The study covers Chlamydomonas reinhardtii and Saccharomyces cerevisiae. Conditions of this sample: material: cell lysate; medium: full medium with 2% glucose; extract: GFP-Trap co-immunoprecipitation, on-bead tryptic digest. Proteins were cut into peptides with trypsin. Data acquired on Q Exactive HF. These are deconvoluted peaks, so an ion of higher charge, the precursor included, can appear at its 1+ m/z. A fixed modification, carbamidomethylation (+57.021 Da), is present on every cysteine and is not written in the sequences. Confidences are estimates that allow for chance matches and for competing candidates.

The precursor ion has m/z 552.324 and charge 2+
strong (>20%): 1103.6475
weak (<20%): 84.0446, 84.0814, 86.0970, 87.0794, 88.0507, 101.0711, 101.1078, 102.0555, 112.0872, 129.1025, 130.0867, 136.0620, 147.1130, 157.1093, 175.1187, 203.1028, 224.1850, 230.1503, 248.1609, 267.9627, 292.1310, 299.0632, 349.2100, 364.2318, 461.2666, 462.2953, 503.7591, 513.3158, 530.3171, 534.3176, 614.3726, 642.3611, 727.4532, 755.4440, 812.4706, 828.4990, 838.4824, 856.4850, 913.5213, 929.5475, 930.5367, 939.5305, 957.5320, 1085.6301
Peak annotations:
1103.6475	precursor
129.1025	y1-H2O
147.1130	y1
248.1609	y2
84.0814	imm(K-NH3)
86.0970	imm(L/I)
130.0867	y1-NH3
642.3611	b5
838.4824	b7-H2O
755.4440	b6
856.4850	b7
230.1503	y2-H2O
112.0872	imm(R-NH3)
513.3158	b4
727.4532	a6
957.5320	b8
349.2100	y3
828.4990	a7
462.2953	y4
101.1078	imm(K)
102.0555	imm(E)
939.5305	b8-H2O
84.0446	imm(E-H2O)
929.5475	a8
Best match: RKVEELTTK (0.99)
Modifications: none | Chemical formula: C47H86N14O16 | Calculated monoisotopic mass: 1102.6346 Da | Matched intensity: 83% | Backbone bonds with an ion: 5 of 8 | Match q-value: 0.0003 | Species: Saccharomyces cerevisiae | Observed mass: 1102.633 Da | Order not shown by the fragments: R1-E4